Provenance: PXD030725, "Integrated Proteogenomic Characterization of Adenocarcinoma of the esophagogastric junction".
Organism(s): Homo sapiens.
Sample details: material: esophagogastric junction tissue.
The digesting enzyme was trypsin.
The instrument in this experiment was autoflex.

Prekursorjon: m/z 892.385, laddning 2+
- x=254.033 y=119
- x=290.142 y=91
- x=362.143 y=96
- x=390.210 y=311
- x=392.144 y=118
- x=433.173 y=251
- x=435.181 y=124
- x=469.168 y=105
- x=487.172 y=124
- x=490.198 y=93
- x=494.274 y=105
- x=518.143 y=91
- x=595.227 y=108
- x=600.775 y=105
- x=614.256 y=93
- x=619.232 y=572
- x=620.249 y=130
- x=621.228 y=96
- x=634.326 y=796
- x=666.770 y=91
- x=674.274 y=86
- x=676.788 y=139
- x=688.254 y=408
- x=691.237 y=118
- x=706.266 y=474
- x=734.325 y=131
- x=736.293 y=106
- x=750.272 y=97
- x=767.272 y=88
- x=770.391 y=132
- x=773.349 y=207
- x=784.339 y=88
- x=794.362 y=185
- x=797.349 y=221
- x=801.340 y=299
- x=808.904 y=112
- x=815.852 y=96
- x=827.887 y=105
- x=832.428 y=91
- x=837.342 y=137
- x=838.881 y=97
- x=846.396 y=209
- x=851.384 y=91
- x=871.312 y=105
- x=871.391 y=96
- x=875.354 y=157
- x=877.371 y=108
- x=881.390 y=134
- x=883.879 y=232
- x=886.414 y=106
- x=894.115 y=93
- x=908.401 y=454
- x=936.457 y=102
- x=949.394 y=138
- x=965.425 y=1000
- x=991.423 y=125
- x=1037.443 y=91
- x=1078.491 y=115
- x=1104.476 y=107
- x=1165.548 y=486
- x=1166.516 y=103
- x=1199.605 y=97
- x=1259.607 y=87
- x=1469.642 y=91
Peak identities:
390.210: y3
433.173: b4
490.198: b5
619.232: b6
634.326: y5
688.254: b7-H2O
706.266: b7
794.362: y6
801.340: b8-H2O
883.879: p-NH3(2+)
908.401: y7
965.425: y8
1078.491: y9
1165.548: y10
Peptide: [Delta:H(2)C(2)]-AGYDGESIGNC[Carbamidomethyl]PFSQR
Est. probability: 0.90
Mods: an acetaldehyde adduct on the N-terminus and carbamidomethylation on C11; Calculated mass: 1782.7631 Da; Cleavages seen: 9 of 15; Precursor neutral mass: 1782.755 Da; Residues the ladder does not order: A1-D4, P12-F13, S14-R16